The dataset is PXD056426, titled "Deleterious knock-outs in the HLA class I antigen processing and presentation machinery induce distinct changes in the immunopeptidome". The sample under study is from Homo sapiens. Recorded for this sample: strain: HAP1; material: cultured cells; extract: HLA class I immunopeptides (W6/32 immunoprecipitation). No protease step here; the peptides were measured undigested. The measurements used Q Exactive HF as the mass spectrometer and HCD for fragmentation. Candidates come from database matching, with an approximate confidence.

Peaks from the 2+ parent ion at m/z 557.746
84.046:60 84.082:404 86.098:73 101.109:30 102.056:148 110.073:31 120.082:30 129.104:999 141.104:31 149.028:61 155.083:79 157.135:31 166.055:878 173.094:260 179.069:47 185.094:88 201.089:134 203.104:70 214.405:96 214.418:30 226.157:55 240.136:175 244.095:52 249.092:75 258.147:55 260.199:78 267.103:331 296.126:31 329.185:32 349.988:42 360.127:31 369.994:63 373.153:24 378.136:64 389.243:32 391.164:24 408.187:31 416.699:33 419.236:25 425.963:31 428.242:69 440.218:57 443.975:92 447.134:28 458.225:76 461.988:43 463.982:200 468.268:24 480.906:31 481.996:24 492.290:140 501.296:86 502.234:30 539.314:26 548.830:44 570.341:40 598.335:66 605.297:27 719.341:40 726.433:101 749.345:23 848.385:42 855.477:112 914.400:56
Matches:
1. AEKEFNETM[+15.9949]: firm
Mods: oxidation on M9
Chemical formula: C46H71N11O19S
Calculated mass: 1113.4648 Da
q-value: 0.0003
Source protein: Lysine-specific demethylase 4A (KDM4A, O75164)
Protein positions: 653-661
Observed mass: 1113.477 Da
Labelled peaks: imm. E-H2O 84.05 | imm. K-NH3 84.08 | imm. K 101.11 | imm. E 102.06 | imm. F 120.08 | y1 166.06 | a2 173.09 | b2 201.09 | y2-CH4SO 203.10 | y2-H2O 249.09 | y2 267.10 | b3 329.19 | internal-EFN-H2O 373.15 | y3-H2O 378.14 | internal-EFN 391.16 | b4-H2O 440.22 | b4 458.23 | b5 605.30 | b6 719.34 | b7 848.39 | y7 914.40